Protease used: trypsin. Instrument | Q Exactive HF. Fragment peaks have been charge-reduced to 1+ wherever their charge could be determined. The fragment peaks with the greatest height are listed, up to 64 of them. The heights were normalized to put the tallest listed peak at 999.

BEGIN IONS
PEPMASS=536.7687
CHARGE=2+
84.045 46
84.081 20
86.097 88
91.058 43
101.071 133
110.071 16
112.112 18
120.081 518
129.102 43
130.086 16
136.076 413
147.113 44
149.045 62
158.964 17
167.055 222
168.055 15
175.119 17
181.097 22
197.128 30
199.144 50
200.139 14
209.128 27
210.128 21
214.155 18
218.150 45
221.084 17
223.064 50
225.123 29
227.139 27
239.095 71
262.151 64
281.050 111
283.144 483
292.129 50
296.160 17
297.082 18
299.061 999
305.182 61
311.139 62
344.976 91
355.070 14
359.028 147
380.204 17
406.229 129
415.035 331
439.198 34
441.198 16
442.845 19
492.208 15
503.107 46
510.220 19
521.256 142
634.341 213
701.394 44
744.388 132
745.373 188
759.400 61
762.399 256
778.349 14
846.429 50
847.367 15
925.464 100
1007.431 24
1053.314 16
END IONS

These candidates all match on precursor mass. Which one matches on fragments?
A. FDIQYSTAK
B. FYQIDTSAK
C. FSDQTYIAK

B; FYQIDTSAK. Matched b and y fragment ions: 4 for A, 10 for B and 3 for C.

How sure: near certain, 99%
Annotation: imm(Q-NH3) (84.05); imm(K-NH3) (84.08); imm(L/I) (86.10); imm(Q) (101.07); imm(F) (120.08); y1-H2O (129.10); y1-NH3 (130.09); imm(Y) (136.08); y1 (147.11); y2-H2O (200.14); y2 (218.15); a2 (283.14); int(YQ) (292.13); y3 (305.18); b2 (311.14); y4 (406.23); b3 (439.20); y5 (521.26); y6 (634.34); y7-H2O (744.39); y7-NH3 (745.37); y7 (762.40); y8 (925.46)